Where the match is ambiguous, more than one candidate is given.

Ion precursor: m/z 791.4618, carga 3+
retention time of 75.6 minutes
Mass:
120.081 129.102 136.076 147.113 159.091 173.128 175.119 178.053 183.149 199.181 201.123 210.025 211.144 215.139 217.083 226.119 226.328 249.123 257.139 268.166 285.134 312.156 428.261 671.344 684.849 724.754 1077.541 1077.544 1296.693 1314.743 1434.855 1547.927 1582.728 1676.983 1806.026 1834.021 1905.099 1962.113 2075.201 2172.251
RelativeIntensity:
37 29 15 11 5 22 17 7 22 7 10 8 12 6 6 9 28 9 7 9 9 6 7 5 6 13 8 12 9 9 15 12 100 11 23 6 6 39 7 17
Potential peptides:
#1 SLPLGVEELGQLPLAEGRPLRK | 90%
Error: +2.0 ppm
Explained intensity: 39%
Bonds covered: 10 of 21
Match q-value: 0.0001
Taxon: Rattus norvegicus
Neutral mass: 2371.364 Da
Stretches of unproven order: S1-L2, G10-A15, E16-R21
Labelled peaks: 147.113 [y1 +K], 428.261 [y7++], 1434.855 [y13], 1547.927 [y14 +L], 1676.983 [y15 +E], 1806.026 [y16 +E], 1905.099 [y17 +V], 1962.113 [y18 +G], 2075.201 [y19 +L], 2172.251 [y20 +P], 724.754 [y20+++], 201.123 [b2 +SL], 129.102 [y1-H2O], 173.128 [a2], 268.166 [int PLG]

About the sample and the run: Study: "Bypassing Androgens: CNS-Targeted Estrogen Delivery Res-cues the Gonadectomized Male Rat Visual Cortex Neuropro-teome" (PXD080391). This one is from Rattus norvegicus. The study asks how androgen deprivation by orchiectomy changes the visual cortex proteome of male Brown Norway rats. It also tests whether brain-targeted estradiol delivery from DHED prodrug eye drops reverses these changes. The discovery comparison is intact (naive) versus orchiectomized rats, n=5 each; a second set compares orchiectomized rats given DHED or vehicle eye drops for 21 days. The protein sample was treated with trypsin for digestion. Instrument | Orbitrap Exploris 480.